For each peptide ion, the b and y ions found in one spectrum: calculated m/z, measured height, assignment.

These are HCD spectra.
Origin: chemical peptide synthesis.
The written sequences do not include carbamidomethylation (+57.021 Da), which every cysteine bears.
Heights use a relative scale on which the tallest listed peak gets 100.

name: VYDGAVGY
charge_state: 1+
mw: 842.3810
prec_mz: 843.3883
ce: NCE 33
# M/Z, I(rel) [%], label
182.08, 17, y1
239.10, 34, y2
263.14, 32, b2
338.17, 20, y3
378.17, 42, b3
435.19, 28, b4
506.22, 100, b5
605.29, 8, b6
662.31, 3, b7
END

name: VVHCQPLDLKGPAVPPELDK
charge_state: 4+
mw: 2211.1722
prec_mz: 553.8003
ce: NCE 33
# M/Z, I(rel) [%], label
147.11, 15, y1
199.14, 1, b2
262.14, 8, y2
301.16, 9, y5++
312.65, 2, b5++
336.20, 16, b3
349.69, 95, y6++
361.18, 9, b6++
375.22, 16, y3
417.72, 1, b7++
496.23, 8, b4
504.27, 9, y4
575.83, 4, y11++
595.82, 2, b10++
601.32, 84, y5
624.29, 45, b5
689.36, 5, b19+++
689.88, 5, y13++
698.37, 100, y6
708.38, 18, b13++
721.35, 2, b6
757.91, 9, b14++
794.95, 4, y15++
806.44, 2, b15++
834.43, 8, b7
949.46, 24, b8
965.53, 2, y9
1022.55, 6, y10
1062.54, 22, b9
END

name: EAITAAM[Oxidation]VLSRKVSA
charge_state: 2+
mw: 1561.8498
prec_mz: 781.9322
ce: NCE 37
# M/Z, I(rel) [%], label
177.09, 9, y2
201.09, 100, b2
314.17, 18, b3
415.22, 8, b4
486.26, 6, b5
503.79, 5, y9++
539.31, 9, y10++
557.29, 7, b6
560.35, 11, y5
625.35, 4, y12++
647.38, 34, y6
737.41, 5, b14++
760.47, 45, y7
859.54, 38, y8
1006.57, 14, y9
1077.61, 25, y10
1148.65, 15, y11
1249.69, 25, y12
END

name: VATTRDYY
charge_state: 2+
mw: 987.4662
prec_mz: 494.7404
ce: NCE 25
# M/Z, I(rel) [%], label
171.11, 30, b2
182.08, 13, y1
272.16, 2, b3
345.14, 2, y2
409.69, 8, y6++
616.27, 4, y4
644.34, 4, b6
717.32, 11, y5
807.40, 14, b7
818.37, 100, y6
889.41, 42, y7
END

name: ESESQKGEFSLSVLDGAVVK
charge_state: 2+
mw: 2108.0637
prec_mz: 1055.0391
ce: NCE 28
# M/Z, I(rel) [%], label
147.11, 23, y1
217.08, 6, b2
246.18, 47, y2
345.25, 20, y3
346.12, 7, b3
473.31, 100, y5
561.22, 16, b5
588.34, 27, y6
689.31, 28, b6
701.42, 32, y7
746.33, 8, b7
774.94, 42, y15++
800.49, 7, y8
838.96, 16, y16++
847.40, 22, b16++
875.37, 37, b8
882.48, 39, y17++
887.52, 40, y9
932.45, 14, b18++
947.00, 26, y18++
981.99, 5, b19++
990.52, 29, y19++
1000.60, 19, y10
1087.64, 38, y11
1109.47, 8, b10
1222.56, 22, b11
1234.70, 44, y12
1363.75, 14, y13
1420.77, 88, y14
1548.86, 16, y15
1636.77, 16, b15
END

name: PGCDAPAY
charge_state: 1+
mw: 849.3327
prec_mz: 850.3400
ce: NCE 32
# M/Z, I(rel) [%], label
155.08, 9, b2
182.08, 2, y1
253.12, 7, y2
315.11, 66, b3
350.17, 59, y3
421.21, 12, y4
430.14, 100, b4
501.18, 77, b5
598.23, 10, b6
669.27, 11, b7
END